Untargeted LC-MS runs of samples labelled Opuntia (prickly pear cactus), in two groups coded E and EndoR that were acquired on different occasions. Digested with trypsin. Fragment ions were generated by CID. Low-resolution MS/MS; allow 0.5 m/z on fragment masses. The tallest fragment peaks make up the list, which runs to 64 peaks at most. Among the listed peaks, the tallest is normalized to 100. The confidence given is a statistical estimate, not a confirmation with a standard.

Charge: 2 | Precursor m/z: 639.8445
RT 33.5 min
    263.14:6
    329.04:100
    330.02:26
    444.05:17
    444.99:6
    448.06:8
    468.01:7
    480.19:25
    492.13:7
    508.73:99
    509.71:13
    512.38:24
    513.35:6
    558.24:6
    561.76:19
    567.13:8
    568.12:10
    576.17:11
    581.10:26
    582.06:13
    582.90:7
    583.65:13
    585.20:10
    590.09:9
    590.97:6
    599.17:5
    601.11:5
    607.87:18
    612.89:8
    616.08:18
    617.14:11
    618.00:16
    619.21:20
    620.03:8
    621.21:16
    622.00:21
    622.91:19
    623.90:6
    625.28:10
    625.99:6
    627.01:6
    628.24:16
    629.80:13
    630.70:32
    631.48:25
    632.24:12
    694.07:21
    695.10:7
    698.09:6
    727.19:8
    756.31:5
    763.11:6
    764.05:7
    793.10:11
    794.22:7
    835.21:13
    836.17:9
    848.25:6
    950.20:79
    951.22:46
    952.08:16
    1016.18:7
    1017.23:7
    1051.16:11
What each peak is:
mz,ion
329.04,y3
444.05,y4
444.99,y4 M+1
512.38,y9++
561.76,y10++
567.13,b6-H2O
581.10,y5
585.20,b6
630.70,precursor-H2O++
694.07,y6
695.10,y6 M+1
698.09,b7
835.21,b8
836.17,b8 M+1
950.20,b9
951.22,b9 M+1
Candidate peptides: {"GVVSEIIHDPGR": "40%", "GVVTDIIHDPGR": "25%", "GVVTEVIHDPGR": "10%"}
Neutral mass: 1277.674 Da